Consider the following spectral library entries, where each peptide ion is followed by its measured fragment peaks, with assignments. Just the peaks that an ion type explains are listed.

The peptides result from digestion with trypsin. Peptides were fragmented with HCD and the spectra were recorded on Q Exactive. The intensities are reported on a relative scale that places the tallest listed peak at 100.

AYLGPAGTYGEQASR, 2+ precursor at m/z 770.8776
136.076;40.9 "Y immonium"
141.102;14.5 "PA-CO internal"
169.097;16.3 "PA internal"
175.119;52.9 "y1"
207.113;64.1 "a2"
226.119;31.2 "GPA internal"
235.108;100.0 "b2"
262.150;16.2 "y2"
283.140;15.1 "GPAG internal"
333.184;17.1 "y3"
405.212;15.1 "b4"
461.247;8.1 "y4"
559.764;15.5 "y11-H2O²⁺"
568.771;97.7 "y11²⁺"
588.273;48.1 "y12-H2O²⁺"
597.281;69.0 "y12²⁺"
644.819;19.0 "y13-H2O²⁺"
647.314;52.2 "y6"
653.824;38.1 "y13²⁺"
761.878;28.7 "p-H2O²⁺"
762.356;16.7 "p-NH3²⁺"
810.372;52.7 "y7"
911.424;41.8 "y8"
968.444;82.1 "y9"
1039.470;42.4 "y10"
1136.532;79.2 "y11"
1193.556;92.8 "y12"
Certainty: firm, 99%